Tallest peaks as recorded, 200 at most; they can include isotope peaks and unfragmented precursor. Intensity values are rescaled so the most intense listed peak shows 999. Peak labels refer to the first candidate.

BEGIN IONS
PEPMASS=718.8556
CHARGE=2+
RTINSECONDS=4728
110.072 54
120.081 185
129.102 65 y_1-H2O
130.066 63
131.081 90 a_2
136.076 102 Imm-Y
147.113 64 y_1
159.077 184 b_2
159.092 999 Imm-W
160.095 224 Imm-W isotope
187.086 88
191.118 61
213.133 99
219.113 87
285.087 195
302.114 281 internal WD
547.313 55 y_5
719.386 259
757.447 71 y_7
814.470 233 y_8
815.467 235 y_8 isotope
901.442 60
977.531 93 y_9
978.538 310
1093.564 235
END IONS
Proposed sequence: SAWDYGPLGTELK
Conf.: very strong
PTMs: none | Molecular formula: C66H97N15O21 | Precursor error: -1.2 ppm | Explained intensity: 61% | Bond coverage: 6 of 12 | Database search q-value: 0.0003

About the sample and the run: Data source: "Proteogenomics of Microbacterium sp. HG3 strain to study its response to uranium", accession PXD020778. Sample from Microbacterium sp. Experimental condition: strain: HG3. Digest: trypsin. Acquisition instrument: Q Exactive HF.